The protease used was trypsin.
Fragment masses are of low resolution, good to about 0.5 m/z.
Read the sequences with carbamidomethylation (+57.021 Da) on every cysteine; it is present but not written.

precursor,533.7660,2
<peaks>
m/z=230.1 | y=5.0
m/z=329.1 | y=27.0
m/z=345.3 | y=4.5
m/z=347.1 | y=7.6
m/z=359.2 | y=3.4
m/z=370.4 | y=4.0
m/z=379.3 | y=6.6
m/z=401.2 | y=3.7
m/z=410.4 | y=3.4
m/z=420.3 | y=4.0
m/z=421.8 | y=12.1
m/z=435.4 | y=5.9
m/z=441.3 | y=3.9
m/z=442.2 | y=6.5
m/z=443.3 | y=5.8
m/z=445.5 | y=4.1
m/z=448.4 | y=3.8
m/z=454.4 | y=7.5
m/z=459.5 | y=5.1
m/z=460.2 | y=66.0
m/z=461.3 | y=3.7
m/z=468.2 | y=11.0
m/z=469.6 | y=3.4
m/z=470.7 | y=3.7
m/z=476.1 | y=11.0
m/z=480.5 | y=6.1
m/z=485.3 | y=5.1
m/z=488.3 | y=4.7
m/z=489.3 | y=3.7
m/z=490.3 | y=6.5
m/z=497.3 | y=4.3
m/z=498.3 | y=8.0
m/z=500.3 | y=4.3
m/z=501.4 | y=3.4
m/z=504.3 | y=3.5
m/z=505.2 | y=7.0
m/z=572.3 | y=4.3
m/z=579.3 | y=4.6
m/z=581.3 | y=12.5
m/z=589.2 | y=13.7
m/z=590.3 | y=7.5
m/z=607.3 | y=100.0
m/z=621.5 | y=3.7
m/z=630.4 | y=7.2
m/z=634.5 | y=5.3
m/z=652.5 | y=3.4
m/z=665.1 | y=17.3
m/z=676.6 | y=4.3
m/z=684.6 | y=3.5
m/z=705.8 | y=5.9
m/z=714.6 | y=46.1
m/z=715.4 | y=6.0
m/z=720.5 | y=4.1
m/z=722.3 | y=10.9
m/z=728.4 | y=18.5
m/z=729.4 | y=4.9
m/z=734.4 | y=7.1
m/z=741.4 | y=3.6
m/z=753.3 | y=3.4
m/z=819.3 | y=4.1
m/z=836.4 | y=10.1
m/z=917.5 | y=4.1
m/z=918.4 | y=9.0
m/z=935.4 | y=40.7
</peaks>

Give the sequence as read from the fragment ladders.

The precursor has m/z 533.7660 and charge 2+, which gives a neutral mass of 1065.517 Da.

With water plus a proton (19.018) as the starting point, the y ladder from the C-terminus reads:
y 345.3: +326.3 = possibly Y + Y
y 460.2: +114.9 = D
y 607.3: +147.1 = F
Going from the last y ion to the whole peptide (MH+): 459.2 = an unread stretch

b series read N-terminus first; origin at a proton (1.007):
b 347.1: +346.1 = a gap (could be C(+57.02) + W, in either order)
b 722.3: +375.2 = an unread stretch
b 836.4: +114.1 = N
b 935.4: +99.0 = V
MH+ minus water minus the last b ion: 113.1 = L/I

The complement of y 607.3 lies 113.1 from b 347.1: L/I

From these steps alone: [gap 346.1]LFDNVL. Any L could be I.

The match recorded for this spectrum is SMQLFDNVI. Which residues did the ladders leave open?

346.1: SMQ, 346.131 by calculation
Whole peptide: calculated 1065.516 Da, measured 1065.517.

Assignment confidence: confident, 99%
Fragment matches: 345.3 (y3), 460.2 (y4), 607.3 (y5), 347.1 (b3), 722.3 (b6), 836.4 (b7), 935.4 (b8), 329.1 (b3-H2O), 819.3 (b7-NH3), 917.5 (b8-H2O), 918.4 (b8-NH3), 579.3 (a5), 589.2 (b5-H2O or y5-H2O), 461.3 (y4 iso1)